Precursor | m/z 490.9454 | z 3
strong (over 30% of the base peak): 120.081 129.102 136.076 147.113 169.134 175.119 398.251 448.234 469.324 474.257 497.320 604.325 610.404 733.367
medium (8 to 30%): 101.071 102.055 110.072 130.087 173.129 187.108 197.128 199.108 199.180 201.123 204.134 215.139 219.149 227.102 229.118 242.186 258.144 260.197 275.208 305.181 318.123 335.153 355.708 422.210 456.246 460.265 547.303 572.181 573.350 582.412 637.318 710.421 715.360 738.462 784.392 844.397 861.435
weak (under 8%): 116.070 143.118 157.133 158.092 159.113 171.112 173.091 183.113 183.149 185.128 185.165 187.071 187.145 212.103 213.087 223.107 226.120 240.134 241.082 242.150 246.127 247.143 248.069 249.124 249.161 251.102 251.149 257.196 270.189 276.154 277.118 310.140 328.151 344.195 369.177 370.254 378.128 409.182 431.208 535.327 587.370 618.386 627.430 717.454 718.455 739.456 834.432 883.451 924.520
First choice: RLQVLQEGVLC[Carbamidomethyl]R
Confidence: confident
Mods: carbamidomethylation on C11; Molecular formula: C62H111N21O18S; Error: +0.5 ppm; Matched intensity: 37%; Neutral mass: 1469.814 Da
Peak identities:
imm(Q): 101.07
imm(E): 102.06
y1-NH3: 158.09
y1: 175.12
b4²⁺: 249.16
b2: 270.19
y2-NH3: 318.12
y2: 335.15
a3: 370.25
b3: 398.25
y7-H2O²⁺: 422.21
y3: 448.23
a4: 469.32
b4: 497.32
y4: 547.30
a5: 582.41
y5: 604.33
b5: 610.40
y6-H2O: 715.36
y6: 733.37
b6: 738.46
y7-NH3: 844.40
b8: 924.52

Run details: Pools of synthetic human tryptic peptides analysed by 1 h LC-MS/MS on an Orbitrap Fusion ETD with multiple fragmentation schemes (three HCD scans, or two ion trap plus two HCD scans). The spectra were recorded with HCD fragmentation. Sample: chemically synthesised peptides.